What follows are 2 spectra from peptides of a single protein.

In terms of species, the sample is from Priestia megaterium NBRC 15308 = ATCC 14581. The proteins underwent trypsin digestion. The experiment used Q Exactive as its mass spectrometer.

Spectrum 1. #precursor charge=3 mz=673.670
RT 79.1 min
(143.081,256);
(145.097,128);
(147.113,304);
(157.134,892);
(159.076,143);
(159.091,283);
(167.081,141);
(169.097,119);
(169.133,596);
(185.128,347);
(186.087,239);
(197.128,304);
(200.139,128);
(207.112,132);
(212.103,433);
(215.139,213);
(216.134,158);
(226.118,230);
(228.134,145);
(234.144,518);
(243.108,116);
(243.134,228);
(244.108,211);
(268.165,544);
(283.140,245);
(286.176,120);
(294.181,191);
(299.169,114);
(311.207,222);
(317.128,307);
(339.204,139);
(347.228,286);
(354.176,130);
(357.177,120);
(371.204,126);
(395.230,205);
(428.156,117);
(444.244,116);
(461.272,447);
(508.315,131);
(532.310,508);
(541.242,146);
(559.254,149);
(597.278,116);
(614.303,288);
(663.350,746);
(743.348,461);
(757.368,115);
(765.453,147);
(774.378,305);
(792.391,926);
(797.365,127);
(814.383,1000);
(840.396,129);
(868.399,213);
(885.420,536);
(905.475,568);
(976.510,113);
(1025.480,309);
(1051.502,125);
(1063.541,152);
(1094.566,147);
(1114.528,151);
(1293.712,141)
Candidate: AGNKGWEAAASAIEMANLSK
Confidence: 0.99
Could also be: none
Ions assigned:
(143.081,256) <int(AA)>;
(145.097,128) <?>;
(147.113,304) <y1>;
(157.134,892) <?>;
(159.076,143) <int(AS)>;
(159.091,283) <imm. W>;
(167.081,141) <?>;
(169.097,119) <?>;
(169.133,596) <?>;
(185.128,347) <?>;
(186.087,239) <int(AN)>;
(197.128,304) <?>;
(200.139,128) <int(NL-28)>;
(207.112,132) <?>;
(212.103,433) <?>;
(215.139,213) <int(IE-28)>;
(216.134,158) <y2-18>;
(226.118,230) <?>;
(228.134,145) <int(NL)>;
(234.144,518) <y2>;
(243.108,116) <b3>;
(243.134,228) <int(IE)>;
(244.108,211) <int(GW)>;
(268.165,544) <?>;
(283.140,245) <?>;
(286.176,120) <?>;
(294.181,191) <?>;
(299.169,114) <int(ANL)>;
(311.207,222) <?>;
(317.128,307) <int(MAN)>;
(339.204,139) <?>;
(347.228,286) <y3>;
(354.176,130) <b4-17>;
(357.177,120) <?>;
(371.204,126) <b4>;
(395.230,205) <?>;
(428.156,117) <?>;
(444.244,116) <y4-17>;
(461.272,447) <y4>;
(508.315,131) <?>;
(532.310,508) <y5>;
(541.242,146) <?>;
(559.254,149) <?>;
(597.278,116) <b6-17>;
(614.303,288) <b6>;
(663.350,746) <y6>;
(743.348,461) <b7>;
(757.368,115) <?>;
(765.453,147) <?>;
(774.378,305) <y7-18>;
(792.391,926) <y7>;
(797.365,127) <b8-17>;
(814.383,1000) <b8>;
(840.396,129) <?>;
(868.399,213) <b9-17>;
(885.420,536) <b9>;
(905.475,568) <y8>;
(976.510,113) <y9>;
(1025.480,309) <b11-18>;
(1051.502,125) <?>;
(1063.541,152) <y10>;
(1094.566,147) <?>;
(1114.528,151) <b12>;
(1293.712,141) <?>
Likely co-fragmented peptide: ALTAPVSNQSFGLDAKDVDKEITFK, 4+, precursor 674.36. Ions: 185.128 b2, 286.176 b3, 294.181 y2, 395.230 y3, 508.315 y4, 765.453 y6, 1094.566 y9

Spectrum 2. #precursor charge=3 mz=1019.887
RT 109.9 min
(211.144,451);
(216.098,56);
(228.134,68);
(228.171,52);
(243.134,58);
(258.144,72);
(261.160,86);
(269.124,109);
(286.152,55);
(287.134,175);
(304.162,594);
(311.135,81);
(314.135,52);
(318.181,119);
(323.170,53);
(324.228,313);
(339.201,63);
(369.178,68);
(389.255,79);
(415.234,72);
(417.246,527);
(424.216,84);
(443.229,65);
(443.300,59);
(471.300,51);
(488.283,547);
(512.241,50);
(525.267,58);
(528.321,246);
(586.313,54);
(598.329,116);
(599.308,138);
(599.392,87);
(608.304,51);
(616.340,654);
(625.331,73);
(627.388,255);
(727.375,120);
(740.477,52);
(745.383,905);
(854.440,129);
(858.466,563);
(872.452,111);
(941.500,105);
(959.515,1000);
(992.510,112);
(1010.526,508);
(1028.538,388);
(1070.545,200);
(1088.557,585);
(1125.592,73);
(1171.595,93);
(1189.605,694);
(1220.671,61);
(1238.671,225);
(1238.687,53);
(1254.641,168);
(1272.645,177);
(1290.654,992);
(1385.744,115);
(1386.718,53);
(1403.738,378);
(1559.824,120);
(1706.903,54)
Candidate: GVASQSLQTGVPIIFGVLTTETIEQAIER
Confidence: 0.99
Could also be: none
Ions assigned:
(211.144,451) <int(PI)>;
(216.098,56) <int(SQ)>;
(228.134,68) <b3>;
(228.171,52) <?>;
(243.134,58) <int(IE)>;
(258.144,72) <int(VAS)>;
(261.160,86) <int(IF)>;
(269.124,109) <?>;
(286.152,55) <y2-18>;
(287.134,175) <y2-17>;
(304.162,594) <y2>;
(311.135,81) <?>;
(314.135,52) <?>;
(318.181,119) <int(IFG)>;
(323.170,53) <?>;
(324.228,313) <int(PII)>;
(339.201,63) <?>;
(369.178,68) <?>;
(389.255,79) <?>;
(415.234,72) <?>;
(417.246,527) <y3>;
(424.216,84) <?>;
(443.229,65) <b5>;
(443.300,59) <?>;
(471.300,51) <int(PIIF)>;
(488.283,547) <y4>;
(512.241,50) <b6-18>;
(525.267,58) <?>;
(528.321,246) <int(PIIFG)>;
(586.313,54) <?>;
(598.329,116) <y5-18>;
(599.308,138) <?>;
(599.392,87) <?>;
(608.304,51) <?>;
(616.340,654) <y5>;
(625.331,73) <b7-18>;
(627.388,255) <int(PIIFGV)>;
(727.375,120) <y6-18>;
(740.477,52) <?>;
(745.383,905) <y6>;
(854.440,129) <b9-18>;
(858.466,563) <y7>;
(872.452,111) <b9>;
(941.500,105) <y8-18>;
(959.515,1000) <y8>;
(992.510,112) <?>;
(1010.526,508) <b11-18>;
(1028.538,388) <b11>;
(1070.545,200) <y9-18>;
(1088.557,585) <y9>;
(1125.592,73) <b12>;
(1171.595,93) <y10-18>;
(1189.605,694) <y10>;
(1220.671,61) <b13-18>;
(1238.671,225) <b13>;
(1238.687,53) <?>;
(1254.641,168) <?>;
(1272.645,177) <y11-18>;
(1290.654,992) <y11>;
(1385.744,115) <?>;
(1386.718,53) <y12-17>;
(1403.738,378) <y12>;
(1559.824,120) <y14>;
(1706.903,54) <y15>

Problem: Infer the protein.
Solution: 6,7-dimethyl-8-ribityllumazine synthase (ribH, A0A0B6AX28).

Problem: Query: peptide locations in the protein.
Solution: GVASQSLQTGVPIIFGVLTTETIEQAIER (100-128), AGNKGWEAAASAIEMANLSK (133-152).

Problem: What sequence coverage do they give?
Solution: They account for 49 of the protein's 156 residues (31%).